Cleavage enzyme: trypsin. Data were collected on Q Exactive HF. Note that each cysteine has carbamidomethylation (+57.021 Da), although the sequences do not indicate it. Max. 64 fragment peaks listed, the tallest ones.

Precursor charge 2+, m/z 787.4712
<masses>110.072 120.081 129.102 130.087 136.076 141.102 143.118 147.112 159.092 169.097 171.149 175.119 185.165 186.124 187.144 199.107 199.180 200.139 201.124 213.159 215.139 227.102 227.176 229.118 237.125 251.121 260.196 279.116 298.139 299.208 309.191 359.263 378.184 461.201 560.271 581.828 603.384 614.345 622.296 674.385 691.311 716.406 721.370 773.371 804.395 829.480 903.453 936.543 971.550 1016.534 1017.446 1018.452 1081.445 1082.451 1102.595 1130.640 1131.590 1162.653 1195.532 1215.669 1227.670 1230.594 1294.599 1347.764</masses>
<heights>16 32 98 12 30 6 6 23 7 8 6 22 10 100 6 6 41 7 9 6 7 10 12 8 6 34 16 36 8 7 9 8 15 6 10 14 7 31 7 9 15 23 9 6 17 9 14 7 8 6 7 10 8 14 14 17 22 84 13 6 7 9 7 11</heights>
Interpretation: LIGKPEAYVMIVLK
Certainty: tentative, 50%
Not ruled out: IIGKPEAYVMIVLK (tentative, 50%)
Mass alone cannot separate the I and L versions.
Precursor neutral mass: 1572.928 Da
Fragment assignments for the leading candidate: 129.102: y_1-H2O+; 130.087: y_1-NH3+; 136.076: imm(Y); 147.112: y_1+; 199.180: a_2+; 227.176: b_2+; 260.196: y_2+; 298.139: PEA internal; 299.208: IGK internal; 359.263: y_3+; 461.201: PEAY internal; 560.271: PEAYV internal; 581.828: y_10++; 603.384: y_5+; 674.385: y_12++; 691.311: PEAYVM internal; 936.543: y_8+; 971.550: b_9+; 1102.595: b_10+; 1162.653: y_10+; 1215.669: b_11+; 1347.764: y_12+